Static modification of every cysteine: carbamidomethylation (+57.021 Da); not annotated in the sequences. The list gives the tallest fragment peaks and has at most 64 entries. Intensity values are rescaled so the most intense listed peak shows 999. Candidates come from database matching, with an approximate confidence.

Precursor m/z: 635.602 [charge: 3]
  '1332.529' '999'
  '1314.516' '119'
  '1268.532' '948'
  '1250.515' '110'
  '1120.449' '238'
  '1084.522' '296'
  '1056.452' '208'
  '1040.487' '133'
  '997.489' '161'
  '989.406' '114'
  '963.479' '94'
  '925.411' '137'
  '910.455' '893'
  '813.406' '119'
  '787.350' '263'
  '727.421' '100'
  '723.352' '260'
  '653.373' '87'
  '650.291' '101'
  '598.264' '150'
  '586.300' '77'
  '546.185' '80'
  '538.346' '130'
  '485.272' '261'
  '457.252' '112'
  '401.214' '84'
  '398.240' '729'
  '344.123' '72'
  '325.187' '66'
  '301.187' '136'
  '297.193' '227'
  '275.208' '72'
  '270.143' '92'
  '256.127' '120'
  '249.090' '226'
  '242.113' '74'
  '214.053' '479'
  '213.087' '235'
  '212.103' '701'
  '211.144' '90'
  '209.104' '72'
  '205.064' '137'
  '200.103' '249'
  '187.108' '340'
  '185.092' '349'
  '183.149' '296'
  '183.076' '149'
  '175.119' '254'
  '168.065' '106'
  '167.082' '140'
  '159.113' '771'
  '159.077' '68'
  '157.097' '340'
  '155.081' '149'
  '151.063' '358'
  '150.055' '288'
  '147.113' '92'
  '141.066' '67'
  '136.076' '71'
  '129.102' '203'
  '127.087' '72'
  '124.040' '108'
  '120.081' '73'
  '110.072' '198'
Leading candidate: TM[Oxidation]GGPLPDMSDHEAM[Oxidation]QR
Match confidence: 0.90
Chemical formula: C75H121N23O29S3
Calculated monoisotopic mass: 1903.7863 Da
Explained intensity: 32%
Bonds covered: 7 of 16
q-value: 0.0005
Protein's organism: Spodoptera frugiperda
Order taken from the database: T1-M2, G3-L6, P7-D8, S10-D11, E13-Q16
Labelled peaks:
  '1332.529' '999' "y(11)"
  '1314.516' '119' "y(11)-H2O"
  '1268.532' '948' "y(11)-CH4SO"
  '1250.515' '110' "unassigned"
  '1120.449' '238' "y(9)"
  '1084.522' '296' "unassigned"
  '1056.452' '208' "y(9)-CH4SO"
  '1040.487' '133' "unassigned"
  '997.489' '161' "unassigned"
  '989.406' '114' "y(8)"
  '963.479' '94' "unassigned"
  '925.411' '137' "y(8)-CH4SO"
  '910.455' '893' "unassigned"
  '813.406' '119' "unassigned"
  '787.350' '263' "y(6)"
  '727.421' '100' "unassigned"
  '723.352' '260' "y(6)-CH4SO"
  '653.373' '87' "unassigned"
  '650.291' '101' "y(5)"
  '598.264' '150' "unassigned"
  '586.300' '77' "unassigned"
  '546.185' '80' "unassigned"
  '538.346' '130' "unassigned"
  '485.272' '261' "unassigned"
  '457.252' '112' "y(4)-CH4SO"
  '401.214' '84' "unassigned"
  '398.240' '729' "unassigned"
  '344.123' '72' "unassigned"
  '325.187' '66' "unassigned"
  '301.187' '136' "unassigned"
  '297.193' '227' "unassigned"
  '275.208' '72' "unassigned"
  '270.143' '92' "unassigned"
  '256.127' '120' "unassigned"
  '249.090' '226' "b(2)"
  '242.113' '74' "b(3)-CH4SO"
  '214.053' '479' "unassigned"
  '213.087' '235' "unassigned"
  '212.103' '701' "unassigned"
  '211.144' '90' "unassigned"
  '209.104' '72' "unassigned"
  '205.064' '137' "unassigned"
  '200.103' '249' "unassigned"
  '187.108' '340' "unassigned"
  '185.092' '349' "b(2)-CH4SO"
  '183.149' '296' "unassigned"
  '183.076' '149' "unassigned"
  '175.119' '254' "y(1)"
  '168.065' '106' "unassigned"
  '167.082' '140' "unassigned"
  '159.113' '771' "unassigned"
  '159.077' '68' "unassigned"
  '157.097' '340' "unassigned"
  '155.081' '149' "unassigned"
  '151.063' '358' "unassigned"
  '150.055' '288' "unassigned"
  '147.113' '92' "unassigned"
  '141.066' '67' "unassigned"
  '136.076' '71' "unassigned"
  '129.102' '203' "unassigned"
  '127.087' '72' "unassigned"
  '124.040' '108' "unassigned"
  '120.081' '73' "unassigned"
  '110.072' '198' "immonium H"

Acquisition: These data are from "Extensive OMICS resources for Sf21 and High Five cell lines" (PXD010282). Species listed for the study: Spodoptera frugiperda and Trichoplusia ni. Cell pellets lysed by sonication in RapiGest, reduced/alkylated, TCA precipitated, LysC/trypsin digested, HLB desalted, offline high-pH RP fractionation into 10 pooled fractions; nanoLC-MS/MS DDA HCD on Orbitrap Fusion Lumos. Sample conditions: strain: Sf21; material: cells; extract: tryptic peptides, high pH reversed-phase prefractionated; method: MaxQuant Andromeda peak list, HCD FTMS. Cleavage enzyme: trypsin. The software merged each recognised isotope cluster into one peak at charge 1.